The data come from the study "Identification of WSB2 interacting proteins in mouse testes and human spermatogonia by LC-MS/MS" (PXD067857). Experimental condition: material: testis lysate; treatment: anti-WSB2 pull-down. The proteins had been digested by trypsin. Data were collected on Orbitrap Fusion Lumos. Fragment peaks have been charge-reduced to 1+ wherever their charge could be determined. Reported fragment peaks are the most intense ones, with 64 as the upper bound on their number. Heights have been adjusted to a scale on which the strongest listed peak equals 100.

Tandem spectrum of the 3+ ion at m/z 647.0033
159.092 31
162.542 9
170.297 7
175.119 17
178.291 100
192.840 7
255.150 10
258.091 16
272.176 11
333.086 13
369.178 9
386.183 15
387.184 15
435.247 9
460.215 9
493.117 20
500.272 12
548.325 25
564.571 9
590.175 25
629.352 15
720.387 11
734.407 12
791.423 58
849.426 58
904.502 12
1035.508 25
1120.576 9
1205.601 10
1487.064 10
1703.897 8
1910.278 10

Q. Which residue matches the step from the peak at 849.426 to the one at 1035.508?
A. The two peaks differ by 186.082; this matches tryptophan (W), residue mass 186.079.

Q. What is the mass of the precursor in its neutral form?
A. Multiplying (m/z − 1.00728) by 3 gives a neutral mass of 1937.988 Da.

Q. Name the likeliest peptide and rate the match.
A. [-17.0265]-QRPGQGLEWIGWIYPR - almost certain, 99%

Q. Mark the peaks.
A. imm(W) = 159.092, y1 = 175.119, y2-NH3 = 255.150, y2 = 272.176, y4 = 548.325, b7 = 720.387, y5 = 734.407, y6 = 791.423, b8 = 849.426, y7 = 904.502, b9 = 1035.508, b11 = 1205.601